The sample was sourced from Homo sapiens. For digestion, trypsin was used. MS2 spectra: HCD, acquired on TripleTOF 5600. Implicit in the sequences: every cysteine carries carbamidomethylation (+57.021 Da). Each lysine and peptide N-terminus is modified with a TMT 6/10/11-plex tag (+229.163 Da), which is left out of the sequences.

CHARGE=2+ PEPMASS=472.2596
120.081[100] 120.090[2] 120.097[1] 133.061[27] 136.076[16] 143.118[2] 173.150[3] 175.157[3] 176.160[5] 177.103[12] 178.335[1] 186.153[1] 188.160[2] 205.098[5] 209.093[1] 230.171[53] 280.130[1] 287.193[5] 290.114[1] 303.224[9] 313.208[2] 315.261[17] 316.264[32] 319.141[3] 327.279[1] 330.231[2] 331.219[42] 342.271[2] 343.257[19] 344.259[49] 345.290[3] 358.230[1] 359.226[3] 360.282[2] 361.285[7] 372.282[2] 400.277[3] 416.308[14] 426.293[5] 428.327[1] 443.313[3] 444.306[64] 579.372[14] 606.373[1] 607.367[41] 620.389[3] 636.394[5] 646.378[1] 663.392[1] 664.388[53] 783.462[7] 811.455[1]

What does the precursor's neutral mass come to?
942.505 Da = 2 × (m/z − 1.00728).

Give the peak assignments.
133.061 [y2 +GG], 280.130 [y3 +F], 331.219 [b1 +T], 444.306 [b2 +L], 607.367 [b3 +Y], 664.388 [b4 +G], 811.455 [b5 +F], 319.141 [y4-H2O], 426.293 [b2-H2O], 646.378 [b4-H2O], 303.224 [a1], 416.308 [a2], 579.372 [a3], 636.394 [a4], 783.462 [a5], 177.103 [internal-GF-CO], 205.098 [internal-GF], 120.081 [imm. F], 136.076 [imm. Y], 230.171 [intact tag]

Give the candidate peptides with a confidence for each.
TLYGFGG (firm)

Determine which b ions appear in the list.
b1, b2, b3, b4 and b5.